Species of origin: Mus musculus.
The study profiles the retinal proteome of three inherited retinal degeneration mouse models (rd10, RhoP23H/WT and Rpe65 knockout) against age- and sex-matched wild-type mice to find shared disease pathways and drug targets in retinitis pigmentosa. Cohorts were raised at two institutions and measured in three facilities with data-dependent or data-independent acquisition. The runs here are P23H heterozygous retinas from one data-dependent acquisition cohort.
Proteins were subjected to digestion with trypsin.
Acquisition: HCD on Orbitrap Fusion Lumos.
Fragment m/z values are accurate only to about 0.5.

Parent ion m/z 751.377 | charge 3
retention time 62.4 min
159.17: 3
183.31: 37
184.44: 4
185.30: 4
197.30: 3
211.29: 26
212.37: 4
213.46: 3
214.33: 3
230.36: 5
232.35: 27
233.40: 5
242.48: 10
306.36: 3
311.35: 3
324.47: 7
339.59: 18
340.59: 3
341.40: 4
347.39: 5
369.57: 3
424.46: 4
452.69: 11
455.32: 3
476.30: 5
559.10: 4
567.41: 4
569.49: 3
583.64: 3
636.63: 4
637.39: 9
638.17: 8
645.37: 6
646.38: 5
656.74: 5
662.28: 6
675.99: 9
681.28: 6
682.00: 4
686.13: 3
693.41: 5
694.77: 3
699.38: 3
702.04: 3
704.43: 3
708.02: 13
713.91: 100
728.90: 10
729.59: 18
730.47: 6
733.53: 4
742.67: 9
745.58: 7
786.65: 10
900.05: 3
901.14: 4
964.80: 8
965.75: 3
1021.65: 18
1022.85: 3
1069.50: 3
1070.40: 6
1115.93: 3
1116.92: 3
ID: LPLQLDDAIRPEVEGEEDGR via the M+1 peak
ID confidence: 60%
Next best: LPLQ(deam)LDDAIRPEVEGEEDGR, probability 25%
Taxon: Mus musculus
Peak assignments, assuming the first: 183.31 is a2 | 211.29 is b2 | 232.35 is y2 | 306.36 is b3-H2O | 324.47 is b3 | 347.39 is y3 | 452.69 is b4 | 476.30 is y4 | 559.10 is y10++ | 645.37 is y6-NH3 | 662.28 is y6 | 728.90 is y13++ | 786.65 is y14++ or b14-H2O++ | 964.80 is y17++